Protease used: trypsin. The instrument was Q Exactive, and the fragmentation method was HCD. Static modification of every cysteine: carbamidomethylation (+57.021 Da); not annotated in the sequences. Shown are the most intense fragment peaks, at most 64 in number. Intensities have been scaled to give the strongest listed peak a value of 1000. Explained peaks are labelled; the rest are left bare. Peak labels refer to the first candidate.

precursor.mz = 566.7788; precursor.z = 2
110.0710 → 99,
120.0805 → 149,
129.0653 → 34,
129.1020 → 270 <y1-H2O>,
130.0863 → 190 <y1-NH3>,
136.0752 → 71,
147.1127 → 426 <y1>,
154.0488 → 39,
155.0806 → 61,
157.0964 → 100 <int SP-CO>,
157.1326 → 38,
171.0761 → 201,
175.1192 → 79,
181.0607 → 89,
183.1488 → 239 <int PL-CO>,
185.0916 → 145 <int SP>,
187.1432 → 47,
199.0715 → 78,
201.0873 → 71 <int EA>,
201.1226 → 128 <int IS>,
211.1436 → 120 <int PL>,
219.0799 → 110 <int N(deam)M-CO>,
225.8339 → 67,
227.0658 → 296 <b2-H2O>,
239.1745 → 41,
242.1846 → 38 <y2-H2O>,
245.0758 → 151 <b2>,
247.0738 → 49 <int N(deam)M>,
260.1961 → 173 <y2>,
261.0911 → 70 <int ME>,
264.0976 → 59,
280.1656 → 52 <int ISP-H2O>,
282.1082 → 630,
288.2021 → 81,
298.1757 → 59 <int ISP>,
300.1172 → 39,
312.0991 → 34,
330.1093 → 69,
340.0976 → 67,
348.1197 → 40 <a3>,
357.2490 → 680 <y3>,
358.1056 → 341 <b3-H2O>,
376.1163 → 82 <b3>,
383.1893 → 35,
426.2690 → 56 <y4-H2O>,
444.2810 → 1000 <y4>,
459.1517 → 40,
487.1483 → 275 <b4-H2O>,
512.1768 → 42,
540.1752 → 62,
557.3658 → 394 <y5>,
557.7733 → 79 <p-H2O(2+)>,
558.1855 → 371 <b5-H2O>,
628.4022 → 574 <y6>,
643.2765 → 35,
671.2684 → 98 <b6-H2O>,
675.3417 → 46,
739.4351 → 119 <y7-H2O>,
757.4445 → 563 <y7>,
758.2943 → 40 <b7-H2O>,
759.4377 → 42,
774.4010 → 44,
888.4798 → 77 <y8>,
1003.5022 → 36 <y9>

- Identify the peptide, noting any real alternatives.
  * EN(deam)MEAISPLK | confident, 98%

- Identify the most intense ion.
  Assignment for m/z 444.2810: y4, i.e. the last 4 residues (SPLK), charge 1+.